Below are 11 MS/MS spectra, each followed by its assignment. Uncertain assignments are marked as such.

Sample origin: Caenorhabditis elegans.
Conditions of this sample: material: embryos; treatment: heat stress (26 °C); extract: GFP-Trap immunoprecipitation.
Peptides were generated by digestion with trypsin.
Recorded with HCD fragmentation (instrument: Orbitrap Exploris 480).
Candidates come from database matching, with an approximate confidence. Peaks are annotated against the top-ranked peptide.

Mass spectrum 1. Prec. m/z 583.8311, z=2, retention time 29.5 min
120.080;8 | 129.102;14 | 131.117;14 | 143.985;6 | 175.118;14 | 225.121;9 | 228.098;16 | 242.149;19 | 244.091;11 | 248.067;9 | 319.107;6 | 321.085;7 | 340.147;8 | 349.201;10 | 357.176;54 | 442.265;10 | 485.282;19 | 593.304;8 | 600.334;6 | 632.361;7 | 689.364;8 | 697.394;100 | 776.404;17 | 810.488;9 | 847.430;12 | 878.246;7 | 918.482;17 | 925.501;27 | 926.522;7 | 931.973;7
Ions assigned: none
Possible identities: no peptide assigned

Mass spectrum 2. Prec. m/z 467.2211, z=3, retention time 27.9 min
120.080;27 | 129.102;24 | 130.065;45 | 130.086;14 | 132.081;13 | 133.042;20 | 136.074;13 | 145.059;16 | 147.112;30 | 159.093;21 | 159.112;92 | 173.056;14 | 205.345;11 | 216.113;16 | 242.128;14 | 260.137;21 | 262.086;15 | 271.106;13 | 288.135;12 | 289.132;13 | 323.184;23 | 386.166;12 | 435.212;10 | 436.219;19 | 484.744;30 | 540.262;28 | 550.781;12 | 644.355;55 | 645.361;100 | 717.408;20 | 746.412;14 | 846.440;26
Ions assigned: none
Possible identities: unidentified

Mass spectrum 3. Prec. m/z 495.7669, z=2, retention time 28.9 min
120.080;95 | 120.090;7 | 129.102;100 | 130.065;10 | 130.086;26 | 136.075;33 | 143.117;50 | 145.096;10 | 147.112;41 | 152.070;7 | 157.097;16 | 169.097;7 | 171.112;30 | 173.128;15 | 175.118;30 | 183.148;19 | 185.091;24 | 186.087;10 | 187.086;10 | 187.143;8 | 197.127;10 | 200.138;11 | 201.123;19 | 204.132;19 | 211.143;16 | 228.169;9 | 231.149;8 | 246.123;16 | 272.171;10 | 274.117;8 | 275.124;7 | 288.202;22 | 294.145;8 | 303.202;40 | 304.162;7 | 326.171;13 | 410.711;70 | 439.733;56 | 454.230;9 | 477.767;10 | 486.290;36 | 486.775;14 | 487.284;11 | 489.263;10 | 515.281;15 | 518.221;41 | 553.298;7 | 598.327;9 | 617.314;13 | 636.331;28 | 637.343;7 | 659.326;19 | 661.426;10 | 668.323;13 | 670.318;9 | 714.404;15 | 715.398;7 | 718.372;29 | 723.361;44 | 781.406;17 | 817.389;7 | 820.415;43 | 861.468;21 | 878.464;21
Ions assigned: none
Possible identities: not identified

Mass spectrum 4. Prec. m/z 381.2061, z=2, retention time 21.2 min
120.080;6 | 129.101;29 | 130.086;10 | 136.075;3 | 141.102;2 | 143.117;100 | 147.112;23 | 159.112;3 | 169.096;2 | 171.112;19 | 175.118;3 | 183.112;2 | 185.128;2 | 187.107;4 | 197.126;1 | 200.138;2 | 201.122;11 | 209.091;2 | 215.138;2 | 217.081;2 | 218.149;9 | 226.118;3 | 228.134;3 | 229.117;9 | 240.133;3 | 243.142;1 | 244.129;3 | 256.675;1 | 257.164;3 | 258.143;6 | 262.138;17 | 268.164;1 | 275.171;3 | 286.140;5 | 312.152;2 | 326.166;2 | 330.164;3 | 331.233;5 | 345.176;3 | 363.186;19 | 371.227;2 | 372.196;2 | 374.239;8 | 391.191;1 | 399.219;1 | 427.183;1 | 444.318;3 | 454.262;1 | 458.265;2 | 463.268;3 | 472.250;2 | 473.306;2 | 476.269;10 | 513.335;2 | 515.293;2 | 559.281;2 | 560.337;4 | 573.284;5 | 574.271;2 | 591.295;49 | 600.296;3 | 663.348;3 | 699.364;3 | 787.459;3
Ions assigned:
147.112  y1 +K
262.138  y2 +D
363.186  y3 +T
476.269  y4 +L
591.295  y5 +D
171.112  b2 +GL
286.140  b3 +D
399.219  b4 +L
129.101  y1-H2O
130.086  y1-NH3
244.129  y2-H2O
345.176  y3-H2O
573.284  y5-H2O
574.271  y5-NH3
143.117  a2
258.143  a3
371.227  a4
372.196  precursor-H2O++
197.126  int. LT-H2O
201.122  int. LD-CO
215.138  int. LT
217.081  int. TD
229.117  int. LD
312.152  int. DLT-H2O
330.164  int. DLT
Possible identities: {"GLDLTDK": "80%"}

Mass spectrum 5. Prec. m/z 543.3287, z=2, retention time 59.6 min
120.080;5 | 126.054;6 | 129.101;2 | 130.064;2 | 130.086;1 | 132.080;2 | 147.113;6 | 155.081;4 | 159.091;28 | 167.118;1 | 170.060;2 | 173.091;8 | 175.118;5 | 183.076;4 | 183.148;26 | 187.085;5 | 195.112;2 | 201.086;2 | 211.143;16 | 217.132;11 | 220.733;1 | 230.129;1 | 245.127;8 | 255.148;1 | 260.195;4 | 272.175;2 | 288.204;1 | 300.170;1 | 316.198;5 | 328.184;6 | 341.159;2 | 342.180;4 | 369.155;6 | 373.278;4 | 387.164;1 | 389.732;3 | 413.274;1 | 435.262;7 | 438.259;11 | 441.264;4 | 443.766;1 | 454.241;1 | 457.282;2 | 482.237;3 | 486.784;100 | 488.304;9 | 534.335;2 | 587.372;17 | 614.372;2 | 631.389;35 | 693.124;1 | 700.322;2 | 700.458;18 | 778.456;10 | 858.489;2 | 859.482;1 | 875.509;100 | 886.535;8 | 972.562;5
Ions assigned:
175.118  y1 +R
288.204  y2 +L
534.335  y4 +VF
631.389  y5 +P
316.198  y5++
778.456  y6 +F
389.732  y6++
875.509  y7 +P
438.259  y7++
972.562  y8 +P
486.784  y8++
211.143  b2 +IP
858.489  y7-NH3
183.148  a2
167.118  int. PP-CO
195.112  int. PP
217.132  int. PF-CO
245.127  int. PF
342.180  int. PPF
120.080  immonium F
Possible identities: {"IPPFPVFLR": "98%"}
Modified residues: none
Calculated mass: 1084.6433 Da
Organism: Caenorhabditis elegans

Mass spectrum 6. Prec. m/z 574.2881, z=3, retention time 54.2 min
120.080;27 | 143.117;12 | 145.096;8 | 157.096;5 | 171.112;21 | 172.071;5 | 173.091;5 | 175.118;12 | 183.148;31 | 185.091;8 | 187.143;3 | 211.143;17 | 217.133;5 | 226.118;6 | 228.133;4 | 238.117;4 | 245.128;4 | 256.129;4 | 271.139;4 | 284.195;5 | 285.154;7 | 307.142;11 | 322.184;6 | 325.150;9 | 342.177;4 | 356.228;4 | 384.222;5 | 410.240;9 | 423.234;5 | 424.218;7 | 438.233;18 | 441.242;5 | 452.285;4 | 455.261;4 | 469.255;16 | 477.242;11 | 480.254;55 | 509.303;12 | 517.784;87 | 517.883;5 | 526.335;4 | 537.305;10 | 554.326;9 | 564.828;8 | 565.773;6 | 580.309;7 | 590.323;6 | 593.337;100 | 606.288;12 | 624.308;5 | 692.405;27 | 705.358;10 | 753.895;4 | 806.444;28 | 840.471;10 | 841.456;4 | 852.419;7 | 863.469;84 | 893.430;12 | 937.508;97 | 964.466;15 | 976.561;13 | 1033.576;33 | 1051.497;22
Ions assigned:
307.142  y2 +C(cam)K
477.242  y4 +AV
606.288  y5 +E
705.358  y6 +V
852.419  y7 +F
173.091  b2 +AT
145.096  a2
120.080  immonium F
Possible identities: {"ATPQQLTEFVEAVC(cam)K": "60%"}

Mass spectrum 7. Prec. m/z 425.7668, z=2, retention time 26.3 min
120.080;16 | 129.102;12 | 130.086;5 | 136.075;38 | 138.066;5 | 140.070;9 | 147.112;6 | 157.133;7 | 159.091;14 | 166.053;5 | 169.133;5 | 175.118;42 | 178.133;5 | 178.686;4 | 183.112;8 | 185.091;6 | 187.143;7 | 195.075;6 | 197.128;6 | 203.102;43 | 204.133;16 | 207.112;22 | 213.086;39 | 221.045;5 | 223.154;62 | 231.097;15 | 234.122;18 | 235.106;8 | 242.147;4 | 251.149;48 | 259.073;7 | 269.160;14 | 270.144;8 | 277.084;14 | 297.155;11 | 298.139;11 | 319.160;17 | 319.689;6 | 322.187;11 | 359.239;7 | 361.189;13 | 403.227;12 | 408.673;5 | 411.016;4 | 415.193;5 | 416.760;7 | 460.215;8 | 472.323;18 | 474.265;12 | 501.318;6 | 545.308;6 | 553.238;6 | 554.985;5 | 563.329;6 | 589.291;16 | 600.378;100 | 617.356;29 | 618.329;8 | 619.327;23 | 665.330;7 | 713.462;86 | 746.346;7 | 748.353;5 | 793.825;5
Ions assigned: none
Possible identities: no peptide assigned

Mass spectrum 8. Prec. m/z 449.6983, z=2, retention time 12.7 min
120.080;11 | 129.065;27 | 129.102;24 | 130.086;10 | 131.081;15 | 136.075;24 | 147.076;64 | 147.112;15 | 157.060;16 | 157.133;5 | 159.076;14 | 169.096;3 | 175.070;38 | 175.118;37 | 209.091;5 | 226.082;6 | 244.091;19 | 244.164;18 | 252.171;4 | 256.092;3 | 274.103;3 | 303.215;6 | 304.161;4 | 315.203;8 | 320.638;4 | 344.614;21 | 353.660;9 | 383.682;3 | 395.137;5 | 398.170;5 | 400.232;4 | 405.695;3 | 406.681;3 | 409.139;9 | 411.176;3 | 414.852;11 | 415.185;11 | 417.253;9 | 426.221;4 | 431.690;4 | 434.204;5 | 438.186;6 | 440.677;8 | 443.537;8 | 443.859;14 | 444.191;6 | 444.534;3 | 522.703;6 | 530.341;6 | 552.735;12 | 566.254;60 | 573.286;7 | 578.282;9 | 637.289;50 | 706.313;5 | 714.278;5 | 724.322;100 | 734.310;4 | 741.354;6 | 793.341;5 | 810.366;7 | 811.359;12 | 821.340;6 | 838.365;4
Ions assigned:
175.118  y1 +R
304.161  y2 +E
566.254  y4 +DF
637.289  y5 +A
724.322  y6 +S
811.359  y7 +S
175.070  b2 +SS
434.204  y3-NH3
706.313  y6-H2O
353.660  y6-H2O++
793.341  y7-H2O
157.060  b2-H2O
244.091  b3-H2O
147.076  a2
131.081  int. SA-CO
159.076  int. SA
256.092  int. SAD-H2O
274.103  int. SAD
120.080  immonium F
Possible identities: {"SSSADFER": "95%"}
Modified residues: none
Calculated mass: 897.3828 Da
Organism: Caenorhabditis elegans

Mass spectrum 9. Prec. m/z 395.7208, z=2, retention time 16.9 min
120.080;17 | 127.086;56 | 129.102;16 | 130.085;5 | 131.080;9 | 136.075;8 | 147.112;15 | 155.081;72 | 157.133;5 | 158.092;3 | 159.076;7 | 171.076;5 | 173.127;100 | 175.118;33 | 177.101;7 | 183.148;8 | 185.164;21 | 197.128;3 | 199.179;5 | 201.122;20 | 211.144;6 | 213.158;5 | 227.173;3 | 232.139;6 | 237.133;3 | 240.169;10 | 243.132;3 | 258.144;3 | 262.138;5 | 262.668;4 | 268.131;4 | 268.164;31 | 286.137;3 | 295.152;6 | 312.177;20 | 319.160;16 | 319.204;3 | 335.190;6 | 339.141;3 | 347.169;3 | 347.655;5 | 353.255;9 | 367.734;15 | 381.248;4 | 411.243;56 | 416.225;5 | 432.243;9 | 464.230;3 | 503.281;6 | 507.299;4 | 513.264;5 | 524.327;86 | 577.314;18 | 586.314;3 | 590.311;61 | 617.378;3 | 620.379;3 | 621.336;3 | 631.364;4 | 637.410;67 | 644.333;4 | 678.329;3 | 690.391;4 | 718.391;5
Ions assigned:
147.112  y1 +K
262.138  y2 +D
319.160  y3 +G
432.243  y4 +I
503.281  y5 +A
590.311  y6 +S
201.122  b2 +SL
129.102  y1-H2O
130.085  y1-NH3
173.127  a2
286.137  int. IGD
Possible identities: {"SLSAIGDK": "90%"}
Modified residues: none
Calculated mass: 789.4232 Da
Organism: Caenorhabditis elegans

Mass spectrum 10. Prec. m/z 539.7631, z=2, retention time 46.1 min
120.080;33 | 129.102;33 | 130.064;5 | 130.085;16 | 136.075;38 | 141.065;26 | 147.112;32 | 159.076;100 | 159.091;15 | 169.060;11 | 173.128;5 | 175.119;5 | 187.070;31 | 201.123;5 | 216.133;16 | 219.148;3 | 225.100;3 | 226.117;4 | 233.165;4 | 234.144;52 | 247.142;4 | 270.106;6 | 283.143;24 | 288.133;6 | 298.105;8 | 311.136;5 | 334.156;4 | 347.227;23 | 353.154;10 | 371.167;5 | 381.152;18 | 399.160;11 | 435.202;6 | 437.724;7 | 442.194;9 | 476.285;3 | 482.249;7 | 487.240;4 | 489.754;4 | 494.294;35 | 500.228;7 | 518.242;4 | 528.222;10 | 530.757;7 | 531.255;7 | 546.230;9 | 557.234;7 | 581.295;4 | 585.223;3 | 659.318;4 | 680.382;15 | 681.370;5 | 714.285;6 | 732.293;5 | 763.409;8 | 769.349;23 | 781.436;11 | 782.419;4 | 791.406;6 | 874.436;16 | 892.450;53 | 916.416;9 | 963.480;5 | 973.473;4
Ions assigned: none
Possible identities: unassigned

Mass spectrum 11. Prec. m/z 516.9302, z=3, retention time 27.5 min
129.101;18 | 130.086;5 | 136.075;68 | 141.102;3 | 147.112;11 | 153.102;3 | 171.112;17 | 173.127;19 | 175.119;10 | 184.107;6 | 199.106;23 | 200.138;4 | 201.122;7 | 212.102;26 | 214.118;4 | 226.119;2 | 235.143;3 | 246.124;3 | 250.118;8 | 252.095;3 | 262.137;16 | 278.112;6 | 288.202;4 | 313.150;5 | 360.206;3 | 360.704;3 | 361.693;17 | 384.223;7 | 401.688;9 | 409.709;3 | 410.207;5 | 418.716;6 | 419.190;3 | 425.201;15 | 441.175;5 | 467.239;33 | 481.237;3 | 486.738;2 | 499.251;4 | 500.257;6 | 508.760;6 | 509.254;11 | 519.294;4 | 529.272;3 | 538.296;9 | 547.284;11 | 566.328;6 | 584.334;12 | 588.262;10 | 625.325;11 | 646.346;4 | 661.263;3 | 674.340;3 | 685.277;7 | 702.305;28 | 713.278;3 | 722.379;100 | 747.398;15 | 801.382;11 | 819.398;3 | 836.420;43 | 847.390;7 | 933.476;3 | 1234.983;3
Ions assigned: none
Possible identities: none found